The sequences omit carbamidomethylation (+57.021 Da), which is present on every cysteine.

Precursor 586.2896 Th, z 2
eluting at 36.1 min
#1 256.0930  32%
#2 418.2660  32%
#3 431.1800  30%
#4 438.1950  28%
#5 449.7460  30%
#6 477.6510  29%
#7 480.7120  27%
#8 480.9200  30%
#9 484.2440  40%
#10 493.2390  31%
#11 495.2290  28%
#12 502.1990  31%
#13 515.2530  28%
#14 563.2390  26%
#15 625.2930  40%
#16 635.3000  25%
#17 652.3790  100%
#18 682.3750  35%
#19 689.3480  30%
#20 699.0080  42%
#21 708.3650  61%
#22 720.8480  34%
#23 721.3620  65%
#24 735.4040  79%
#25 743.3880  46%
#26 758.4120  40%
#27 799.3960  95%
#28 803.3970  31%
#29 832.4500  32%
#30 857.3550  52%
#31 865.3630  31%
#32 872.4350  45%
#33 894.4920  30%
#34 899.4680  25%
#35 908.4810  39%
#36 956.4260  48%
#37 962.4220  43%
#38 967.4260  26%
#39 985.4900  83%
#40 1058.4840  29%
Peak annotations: 256.0930 -> b3-18, 418.2660 -> y4, 449.7460 -> y8^2, 484.2440 -> y9-18^2, 495.2290 -> int(M[Oxidation]AYL), 502.1990 -> b5-18, 652.3790 -> y6, 735.4040 -> y7-64, 799.3960 -> y7, 803.3970 -> b8-64, 985.4900 -> y9
Candidates: {"ADSVM[Oxidation]AYLASK": "confident, 99%"}
PTMs: oxidation on M5
Error: +4.8 ppm
Share of listed intensity explained: 36%
Bond coverage: 5 of 10
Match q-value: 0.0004
Observed mass: 1170.565 Da

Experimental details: For digestion, trypsin was used. Data were collected on timsTOF Pro.